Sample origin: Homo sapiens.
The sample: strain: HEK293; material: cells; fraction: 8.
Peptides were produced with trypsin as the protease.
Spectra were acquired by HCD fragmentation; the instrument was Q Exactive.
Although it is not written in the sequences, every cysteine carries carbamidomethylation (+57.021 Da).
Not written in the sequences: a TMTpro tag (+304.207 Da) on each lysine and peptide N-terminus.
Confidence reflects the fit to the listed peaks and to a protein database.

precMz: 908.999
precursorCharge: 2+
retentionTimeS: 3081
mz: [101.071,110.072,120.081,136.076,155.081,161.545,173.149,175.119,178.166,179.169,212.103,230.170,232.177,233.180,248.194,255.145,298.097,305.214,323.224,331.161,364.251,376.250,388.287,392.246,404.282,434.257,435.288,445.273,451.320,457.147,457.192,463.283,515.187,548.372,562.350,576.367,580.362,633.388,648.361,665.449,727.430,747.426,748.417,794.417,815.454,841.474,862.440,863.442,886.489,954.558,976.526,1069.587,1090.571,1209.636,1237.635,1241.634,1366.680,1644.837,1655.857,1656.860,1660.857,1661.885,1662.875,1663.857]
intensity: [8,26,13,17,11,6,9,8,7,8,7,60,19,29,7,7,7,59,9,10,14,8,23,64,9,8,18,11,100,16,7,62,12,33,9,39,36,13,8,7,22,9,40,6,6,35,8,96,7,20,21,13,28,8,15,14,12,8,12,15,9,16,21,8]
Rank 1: SALGDDINFEK
Probability correct: 0.99
Lower-ranked matches: none in contention
Modifications: only the fixed ones
Molecular formula: C68[13C]14H131N15[15N]4O26
Calculated mass: 1815.9864 Da
Cleavages seen: 10 of 10
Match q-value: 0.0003
Protein: Serum response factor-binding protein 1 (SRFBP1, Q8NEF9)
Protein positions: 76-86
Labelled peaks: 120.08 (imm(F)), 305.21 (intact tag), 364.25 (a1), 392.25 (b1), 435.29 (a2), 445.27 (b2-H2O), 451.32 (y1), 463.28 (b2), 548.37 (a3), 562.35 (y2-H2O), 576.37 (b3), 580.36 (y2), 633.39 (b4), 727.43 (y3), 748.42 (b5), 841.47 (y4), 863.44 (b6), 954.56 (y5), 976.53 (b7), 1069.59 (y6), 1090.57 (b8), 1209.64 (a9), 1237.64 (b9), 1241.63 (y8), 1366.68 (b10)